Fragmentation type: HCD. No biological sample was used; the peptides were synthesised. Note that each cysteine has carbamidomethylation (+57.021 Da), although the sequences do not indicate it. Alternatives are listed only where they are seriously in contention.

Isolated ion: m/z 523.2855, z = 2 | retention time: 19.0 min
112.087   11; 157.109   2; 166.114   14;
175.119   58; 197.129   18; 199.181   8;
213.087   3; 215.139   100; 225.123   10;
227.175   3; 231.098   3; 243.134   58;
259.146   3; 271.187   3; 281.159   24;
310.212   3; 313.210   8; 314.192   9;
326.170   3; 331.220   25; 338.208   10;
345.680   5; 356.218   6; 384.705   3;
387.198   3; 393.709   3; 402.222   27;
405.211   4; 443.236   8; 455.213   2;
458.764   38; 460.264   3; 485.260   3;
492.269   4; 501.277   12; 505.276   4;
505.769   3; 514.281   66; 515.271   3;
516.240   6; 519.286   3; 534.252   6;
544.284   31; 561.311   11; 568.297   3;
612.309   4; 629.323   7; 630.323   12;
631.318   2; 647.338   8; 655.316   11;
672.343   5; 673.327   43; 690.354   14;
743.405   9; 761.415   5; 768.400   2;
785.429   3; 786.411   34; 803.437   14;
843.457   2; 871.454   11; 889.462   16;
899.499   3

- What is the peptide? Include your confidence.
  ELLETERR, probability 99%

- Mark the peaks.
  m/z 112.087: R-NH3 immonium
m/z 157.109: y1-H2O+
m/z 175.119: y1+
m/z 199.181: int LL-CO
m/z 213.087: int ET-H2O
m/z 215.139: a2+
m/z 225.123: b2-H2O+
m/z 227.175: int LL
m/z 231.098: int ET
m/z 243.134: b2+
m/z 281.159: y4++
m/z 313.210: y2-H2O+
m/z 314.192: y2-NH3+
m/z 331.220: y2+
m/z 338.208: b3-H2O+
m/z 345.680: y5++
m/z 356.218: b3+
m/z 387.198: int TER
m/z 393.709: y6-NH3++
m/z 402.222: y6++
m/z 443.236: y3-NH3+
m/z 458.764: y7++
m/z 460.264: y3+
m/z 485.260: b4+
m/z 514.281: prec-H2O++
m/z 516.240: int ETER
m/z 544.284: y4-NH3+
m/z 561.311: y4+
m/z 568.297: b5-H2O+
m/z 672.343: y5-H2O+
m/z 673.327: y5-NH3+
m/z 690.354: y5+
m/z 785.429: y6-H2O+
m/z 786.411: y6-NH3+
m/z 803.437: y6+
m/z 843.457: a7+
m/z 871.454: b7+
m/z 899.499: y7-NH3+

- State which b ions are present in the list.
  b2, b3, b4 and b7.

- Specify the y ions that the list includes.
  y1, y2, y3, y4, y5, y6 and y7.

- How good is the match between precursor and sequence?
  Referenced to the computed m/z of 523.2855, the error is +0.1 ppm.